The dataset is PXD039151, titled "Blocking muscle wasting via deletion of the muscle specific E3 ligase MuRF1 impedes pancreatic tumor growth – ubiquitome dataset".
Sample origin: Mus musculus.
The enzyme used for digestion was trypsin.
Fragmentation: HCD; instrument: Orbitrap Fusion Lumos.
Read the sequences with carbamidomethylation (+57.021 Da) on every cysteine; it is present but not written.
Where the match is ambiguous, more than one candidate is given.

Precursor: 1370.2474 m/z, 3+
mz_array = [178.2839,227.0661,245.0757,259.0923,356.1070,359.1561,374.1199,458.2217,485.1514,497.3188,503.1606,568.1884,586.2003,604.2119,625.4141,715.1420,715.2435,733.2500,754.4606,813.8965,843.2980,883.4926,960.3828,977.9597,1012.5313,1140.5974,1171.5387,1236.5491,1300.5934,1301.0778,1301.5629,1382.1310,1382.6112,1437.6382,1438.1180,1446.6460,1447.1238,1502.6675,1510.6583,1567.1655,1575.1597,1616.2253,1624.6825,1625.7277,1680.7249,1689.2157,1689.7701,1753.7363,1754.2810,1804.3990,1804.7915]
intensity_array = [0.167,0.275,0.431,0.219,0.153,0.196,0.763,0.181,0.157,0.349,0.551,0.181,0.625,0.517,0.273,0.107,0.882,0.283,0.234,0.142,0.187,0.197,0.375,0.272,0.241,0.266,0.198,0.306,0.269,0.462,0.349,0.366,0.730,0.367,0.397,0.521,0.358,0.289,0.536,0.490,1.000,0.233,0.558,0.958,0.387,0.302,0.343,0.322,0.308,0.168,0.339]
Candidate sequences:
1. (ac)-SDEETEQVEEQYEEEEEAQEEEEVQEEEKPRPK - confident
Formula: C168H254N42O78
Theoretical neutral mass: 4107.7200 Da
Bonds covered: 18 of 32
From protein: Isoform B2e17 of Troponin T, fast skeletal muscle (Tnnt3, Q9QZ47-8)
Organism: Mus musculus
Observed mass: 4107.720 Da
Marked peaks: 227.0661: b2-H2O, 245.0757: b2, 259.0923: EE internal, 356.1070: b3-H2O, 359.1561: TEQ internal, 374.1199: b3, 458.2217: TEQV internal, 485.1514: b4-H2O, 497.3188: y4, 503.1606: b4, 586.2003: b5-H2O, 604.2119: b5, 625.4141: y5, 715.2435: b6-H2O, 733.2500: b6, 754.4606: y6, 813.8965: y13^2, 843.2980: b7-H2O, 883.4926: y7, 960.3828: b8, 977.9597: y16^2, 1012.5313: y8, 1140.5974: y9, 1171.5387: y19^2, 1300.5934: y21^2, 1382.1310: y22^2, 1437.6382: y23-NH3^2, 1510.6583: y24^2, 1575.1597: y25^2, 1616.2253: y26-NH3^2